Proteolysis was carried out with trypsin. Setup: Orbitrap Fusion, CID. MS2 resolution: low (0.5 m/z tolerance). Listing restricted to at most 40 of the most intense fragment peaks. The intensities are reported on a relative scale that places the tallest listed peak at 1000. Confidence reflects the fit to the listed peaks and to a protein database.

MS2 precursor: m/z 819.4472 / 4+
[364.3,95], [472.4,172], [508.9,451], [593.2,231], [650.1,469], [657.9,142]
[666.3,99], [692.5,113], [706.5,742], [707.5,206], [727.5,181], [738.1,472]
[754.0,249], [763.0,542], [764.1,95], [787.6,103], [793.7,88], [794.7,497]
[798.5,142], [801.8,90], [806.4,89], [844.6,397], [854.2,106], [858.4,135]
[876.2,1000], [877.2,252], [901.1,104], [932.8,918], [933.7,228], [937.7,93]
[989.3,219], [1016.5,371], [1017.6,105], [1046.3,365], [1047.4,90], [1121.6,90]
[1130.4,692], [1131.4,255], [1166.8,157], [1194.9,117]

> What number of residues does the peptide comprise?
The peptide has 21 residues.

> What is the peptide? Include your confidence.
1. [+229.1629]-NVFHC[+57.0215]EPANILYIC[+57.0215]ENQPLK[+229.1629]K[+229.1629] - high, 99%

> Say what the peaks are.
mz,ion
364.3,b4^2
472.4,y4^2
508.9,b6^2
650.1,b9^2
657.9,y7^2
706.5,b10^2
727.5,b4
738.1,y8^2
754.0,b11-18^2 or y15^3
763.0,b11^2
794.7,y9^2
844.6,b12^2
876.2,y10^2
901.1,b13^2
932.8,y11^2
989.3,y12^2
1016.5,b6
1017.6,b6+i
1046.3,y13^2
1130.4,y15^2
1166.8,b17^2
1194.9,y16^2

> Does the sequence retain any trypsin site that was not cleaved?
n = 1; after K20.

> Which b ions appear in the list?
b4, b6, b9, b10, b11, b12, b13 and b17.

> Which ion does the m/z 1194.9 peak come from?
At m/z 1194.9: y16^2, corresponding to the last 16 residues (EPANILYICENQPLKK), charge 2+.